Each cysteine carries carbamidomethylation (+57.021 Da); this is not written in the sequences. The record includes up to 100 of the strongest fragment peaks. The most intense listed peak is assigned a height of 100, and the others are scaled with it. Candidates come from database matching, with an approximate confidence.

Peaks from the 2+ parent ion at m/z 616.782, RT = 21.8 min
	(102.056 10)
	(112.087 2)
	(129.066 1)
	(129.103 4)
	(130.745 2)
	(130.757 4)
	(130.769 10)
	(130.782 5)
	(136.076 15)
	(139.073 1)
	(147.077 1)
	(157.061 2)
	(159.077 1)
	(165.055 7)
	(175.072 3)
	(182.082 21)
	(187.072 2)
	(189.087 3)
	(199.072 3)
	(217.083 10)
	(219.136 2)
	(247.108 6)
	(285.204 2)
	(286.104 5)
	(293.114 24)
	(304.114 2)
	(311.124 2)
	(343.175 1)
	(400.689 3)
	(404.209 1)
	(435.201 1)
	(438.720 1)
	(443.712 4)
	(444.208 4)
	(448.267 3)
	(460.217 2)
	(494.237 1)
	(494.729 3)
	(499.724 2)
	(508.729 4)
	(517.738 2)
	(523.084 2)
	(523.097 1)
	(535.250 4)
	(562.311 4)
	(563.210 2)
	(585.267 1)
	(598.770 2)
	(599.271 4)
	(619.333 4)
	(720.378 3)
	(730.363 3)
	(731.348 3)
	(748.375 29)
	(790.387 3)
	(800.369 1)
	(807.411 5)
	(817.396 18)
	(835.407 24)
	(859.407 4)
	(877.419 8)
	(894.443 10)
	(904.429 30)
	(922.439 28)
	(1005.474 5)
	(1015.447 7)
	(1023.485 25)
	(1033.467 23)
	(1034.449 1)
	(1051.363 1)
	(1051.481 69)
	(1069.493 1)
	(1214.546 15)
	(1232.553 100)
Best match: RKYNGESSEY, confident
PTMs: none
Formula: C52H77N15O20
Share of listed intensity explained: 79%
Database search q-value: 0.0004
From protein: Chromatin remodeling regulator CECR2 (CECR2, Q9BXF3)
Position in protein: 511-520
Taxon: Homo sapiens
Measured neutral mass: 1231.549 Da
Peak assignments:
- 102.056: immonium E
- 112.087: immonium R-NH3
- 136.076: immonium Y
- 147.077: internal-SS-CO
- 157.061: internal-SS-H2O
- 159.077: internal-GE-CO
- 175.072: internal-SS
- 182.082: y1
- 187.072: internal-GE
- 189.087: internal-ES-CO
- 199.072: internal-ES-H2O
- 217.083: internal-ES
- 285.204: b2
- 286.104: internal-ESS-H2O
- 293.114: y2-H2O
- 304.114: internal-ESS
- 311.124: y2
- 448.267: b3
- 562.311: b4
- 619.333: b5
- 720.378: a6
- 730.363: b6-H2O
- 731.348: b6-NH3
- 748.375: b6
- 807.411: a7
- 817.396: b7-H2O
- 835.407: b7
- 894.443: a8
- 904.429: b8-H2O
- 922.439: b8
- 1023.485: a9
- 1033.467: b9-H2O
- 1034.449: b9-NH3
- 1051.481: b9
- 1232.553: precursor

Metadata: This sample is of Homo sapiens origin. Sample details: strain: Fibro-iPSC; material: cells; treatment: interferon gamma; dose: 40 ng/mL; time: 72 hours; extract: MHC class I immunoprecipitation (W6/32). Was there a digestion step? No, the peptides were measured without protease treatment. Mass spectrometer: Q Exactive HF.